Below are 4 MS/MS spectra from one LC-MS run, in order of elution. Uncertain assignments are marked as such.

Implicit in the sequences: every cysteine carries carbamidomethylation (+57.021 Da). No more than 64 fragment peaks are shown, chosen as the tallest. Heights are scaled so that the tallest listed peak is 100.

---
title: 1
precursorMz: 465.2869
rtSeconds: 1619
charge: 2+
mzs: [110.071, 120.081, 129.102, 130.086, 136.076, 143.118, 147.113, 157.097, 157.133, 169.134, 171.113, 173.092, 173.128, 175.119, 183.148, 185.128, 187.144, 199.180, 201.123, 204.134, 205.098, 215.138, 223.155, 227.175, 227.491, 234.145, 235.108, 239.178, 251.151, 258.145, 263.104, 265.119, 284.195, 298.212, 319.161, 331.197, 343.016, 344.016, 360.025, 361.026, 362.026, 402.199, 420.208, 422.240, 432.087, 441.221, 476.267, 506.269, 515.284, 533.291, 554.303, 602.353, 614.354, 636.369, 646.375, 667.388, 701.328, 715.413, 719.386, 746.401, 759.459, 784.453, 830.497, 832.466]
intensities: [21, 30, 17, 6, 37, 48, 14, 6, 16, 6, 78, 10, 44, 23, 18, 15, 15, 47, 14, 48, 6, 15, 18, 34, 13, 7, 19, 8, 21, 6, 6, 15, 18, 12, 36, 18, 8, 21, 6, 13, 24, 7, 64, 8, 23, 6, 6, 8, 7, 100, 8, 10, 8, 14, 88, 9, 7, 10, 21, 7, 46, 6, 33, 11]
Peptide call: VAIIITDGK (confidence 98%)
Error: -0.1 ppm
Species: Bos taurus
Peaks accounted for: {"129.102": "y1-H2O", "130.086": "y1-NH3", "143.118": "a2", "147.113": "y1", "157.133": "internal AI-CO", "171.113": "b2", "185.128": "internal AI", "187.144": "internal IT-CO", "199.180": "internal II-CO", "204.134": "y2", "215.138": "internal IT", "227.175": "internal II", "258.145": "y5-H2O^2", "284.195": "b3", "298.212": "internal AII", "319.161": "y3", "402.199": "y4-H2O", "420.208": "y4", "515.284": "y5-H2O", "533.291": "y5", "646.375": "y6", "759.459": "y7", "830.497": "y8"}

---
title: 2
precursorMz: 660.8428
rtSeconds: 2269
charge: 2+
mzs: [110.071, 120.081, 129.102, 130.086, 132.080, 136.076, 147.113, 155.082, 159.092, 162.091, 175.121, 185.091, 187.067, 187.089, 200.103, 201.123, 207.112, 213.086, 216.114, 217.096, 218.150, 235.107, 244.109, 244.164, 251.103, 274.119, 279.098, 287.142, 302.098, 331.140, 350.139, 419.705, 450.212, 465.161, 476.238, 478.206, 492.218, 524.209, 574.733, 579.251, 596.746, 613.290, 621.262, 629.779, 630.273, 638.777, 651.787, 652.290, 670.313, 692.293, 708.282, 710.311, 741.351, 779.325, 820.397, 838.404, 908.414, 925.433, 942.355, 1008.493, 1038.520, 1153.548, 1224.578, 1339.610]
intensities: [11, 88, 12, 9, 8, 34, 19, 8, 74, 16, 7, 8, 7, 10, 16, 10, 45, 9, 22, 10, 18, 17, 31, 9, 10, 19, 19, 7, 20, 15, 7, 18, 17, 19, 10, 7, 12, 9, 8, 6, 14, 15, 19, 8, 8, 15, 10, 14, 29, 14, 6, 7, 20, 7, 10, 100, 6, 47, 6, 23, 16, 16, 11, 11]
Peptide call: none found

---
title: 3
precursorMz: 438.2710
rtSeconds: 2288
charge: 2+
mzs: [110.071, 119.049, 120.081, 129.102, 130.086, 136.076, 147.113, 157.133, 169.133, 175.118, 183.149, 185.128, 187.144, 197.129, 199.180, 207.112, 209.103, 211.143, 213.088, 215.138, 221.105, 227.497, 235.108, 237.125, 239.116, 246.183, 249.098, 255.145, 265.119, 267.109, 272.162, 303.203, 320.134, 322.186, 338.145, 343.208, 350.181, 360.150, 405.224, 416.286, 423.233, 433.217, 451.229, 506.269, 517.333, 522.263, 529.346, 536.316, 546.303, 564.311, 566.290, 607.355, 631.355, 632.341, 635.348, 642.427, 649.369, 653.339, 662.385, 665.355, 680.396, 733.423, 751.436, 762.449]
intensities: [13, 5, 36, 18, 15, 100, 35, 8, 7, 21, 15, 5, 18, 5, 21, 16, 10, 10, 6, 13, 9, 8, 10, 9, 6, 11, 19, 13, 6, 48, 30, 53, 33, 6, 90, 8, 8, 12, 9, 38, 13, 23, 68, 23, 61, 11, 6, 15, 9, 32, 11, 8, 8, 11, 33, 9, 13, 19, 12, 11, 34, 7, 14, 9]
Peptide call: LLQNFLK (confidence 65%)
Peaks accounted for: {"120.081": "imm(F)", "129.102": "y1-H2O", "130.086": "y1-NH3", "147.113": "y1", "199.180": "a2", "632.341": "y5-NH3", "649.369": "y5", "762.449": "y6"}
Another precursor seems to contribute: EHALLAYTLGVK (3+, m/z 438.92): y2 246.183, b2 267.109, y3 303.203, b3 338.145, y4 416.286, b4 451.229, y5 517.333, b5 564.311, b6 635.348, y6 680.396, y7 751.436

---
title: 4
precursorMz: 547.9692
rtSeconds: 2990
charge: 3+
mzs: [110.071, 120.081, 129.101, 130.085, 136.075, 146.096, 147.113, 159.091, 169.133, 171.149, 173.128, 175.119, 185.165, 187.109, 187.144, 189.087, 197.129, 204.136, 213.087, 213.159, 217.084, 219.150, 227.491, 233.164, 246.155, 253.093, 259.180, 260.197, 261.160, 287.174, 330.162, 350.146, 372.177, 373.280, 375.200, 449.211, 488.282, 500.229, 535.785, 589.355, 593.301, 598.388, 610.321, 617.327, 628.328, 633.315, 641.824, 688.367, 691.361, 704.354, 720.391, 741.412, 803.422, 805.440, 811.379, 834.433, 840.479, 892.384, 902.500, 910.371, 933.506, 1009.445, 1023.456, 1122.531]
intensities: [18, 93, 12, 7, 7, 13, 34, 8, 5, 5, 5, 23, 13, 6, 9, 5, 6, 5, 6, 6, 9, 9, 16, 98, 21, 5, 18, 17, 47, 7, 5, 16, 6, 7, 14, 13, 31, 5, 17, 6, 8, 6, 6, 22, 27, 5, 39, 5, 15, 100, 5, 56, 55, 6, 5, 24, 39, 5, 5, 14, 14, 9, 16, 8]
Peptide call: unknown

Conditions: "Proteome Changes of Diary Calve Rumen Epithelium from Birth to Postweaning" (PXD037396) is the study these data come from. Sample species: Bos taurus. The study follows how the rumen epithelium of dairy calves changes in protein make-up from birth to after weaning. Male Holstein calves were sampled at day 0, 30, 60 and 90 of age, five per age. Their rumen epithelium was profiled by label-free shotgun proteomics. Sample conditions: strain: Holstein; material: rumen epithelium. Proteins were cut into peptides with trypsin. Instrument = Q Exactive HF; fragmentation = HCD.